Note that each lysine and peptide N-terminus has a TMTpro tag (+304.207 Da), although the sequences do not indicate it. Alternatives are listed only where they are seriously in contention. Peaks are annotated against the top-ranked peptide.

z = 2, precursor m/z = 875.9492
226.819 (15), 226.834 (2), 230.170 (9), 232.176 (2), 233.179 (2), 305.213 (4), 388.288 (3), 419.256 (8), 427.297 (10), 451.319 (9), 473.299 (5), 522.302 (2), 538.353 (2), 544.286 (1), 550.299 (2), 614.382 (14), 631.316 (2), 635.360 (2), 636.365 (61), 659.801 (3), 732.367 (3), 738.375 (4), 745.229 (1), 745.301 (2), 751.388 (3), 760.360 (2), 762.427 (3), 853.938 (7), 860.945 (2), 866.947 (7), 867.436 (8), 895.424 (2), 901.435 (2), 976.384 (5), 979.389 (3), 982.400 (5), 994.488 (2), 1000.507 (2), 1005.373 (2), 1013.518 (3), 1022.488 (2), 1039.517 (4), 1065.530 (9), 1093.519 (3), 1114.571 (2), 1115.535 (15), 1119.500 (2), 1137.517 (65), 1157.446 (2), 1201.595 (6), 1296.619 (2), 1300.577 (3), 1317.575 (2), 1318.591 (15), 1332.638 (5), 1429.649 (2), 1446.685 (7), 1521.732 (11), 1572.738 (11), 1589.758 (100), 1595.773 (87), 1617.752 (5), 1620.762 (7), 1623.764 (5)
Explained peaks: 451.319 -> y1 +K, 614.382 -> y2 +Y, 751.388 -> y3 +D(+21.98), 1013.518 -> y5 +YV, 1114.571 -> y6 +T, 1201.595 -> y7 +S, 1332.638 -> y8 +M, 419.256 -> b1 +N, 550.299 -> b2 +M, 738.375 -> b4 +ST, 901.435 -> b5 +Y, 1000.507 -> b6 +V, 1137.517 -> b7 +D(+21.98), 1300.577 -> b8 +Y, 1119.500 -> b7-H2O, 522.302 -> a2, 866.947 -> p-H2O++, 867.436 -> p-NH3++, 305.213 -> tag ion
Match: NMSTYVDYK, carrying a sodium ion in place of a proton (+21.982 Da) at an undetermined site (90%)
Precursor neutral mass: 1749.884 Da

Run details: The sample was digested using trypsin. Data acquired on Orbitrap Fusion Lumos.